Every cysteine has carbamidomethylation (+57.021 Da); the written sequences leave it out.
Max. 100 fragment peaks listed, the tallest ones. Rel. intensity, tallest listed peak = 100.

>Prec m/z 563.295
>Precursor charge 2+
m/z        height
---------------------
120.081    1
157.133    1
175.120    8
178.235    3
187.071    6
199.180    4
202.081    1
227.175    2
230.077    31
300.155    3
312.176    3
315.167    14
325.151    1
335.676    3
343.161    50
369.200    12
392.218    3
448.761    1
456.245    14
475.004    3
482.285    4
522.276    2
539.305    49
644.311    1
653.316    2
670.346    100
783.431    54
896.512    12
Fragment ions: 175.120 = y1, 312.176 = y2, 369.200 = y3, 482.285 = y4, 539.305 = y5, 670.346 = y6, 335.676 = y6++, 783.431 = y7, 392.218 = y7++, 896.512 = y8, 448.761 = y8++, 230.077 = b2, 343.161 = b3, 456.245 = b4, 644.311 = b6, 522.276 = y5-NH3, 653.316 = y6-NH3, 325.151 = b3-H2O, 202.081 = a2, 315.167 = a3, 199.180 = internal LI-CO, 227.175 = internal LI
Leading candidate: (+43.01)-GELIMGIGHR
Confidence in the match: fairly high
Alternative assignments: none close
Mods: carbamylation on the N-terminus
Formula: C47H80N16O14S
Calculated mass: 1124.5761 Da
Backbone bonds with an ion: 8 of 9
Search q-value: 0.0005
Precursor neutral mass: 1124.575 Da

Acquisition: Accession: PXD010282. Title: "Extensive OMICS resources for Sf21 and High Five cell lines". The study covers Spodoptera frugiperda and Trichoplusia ni. Cleavage enzyme: trypsin. Multiply charged fragments may be listed at their singly charged m/z, since the data were charge-deconvoluted.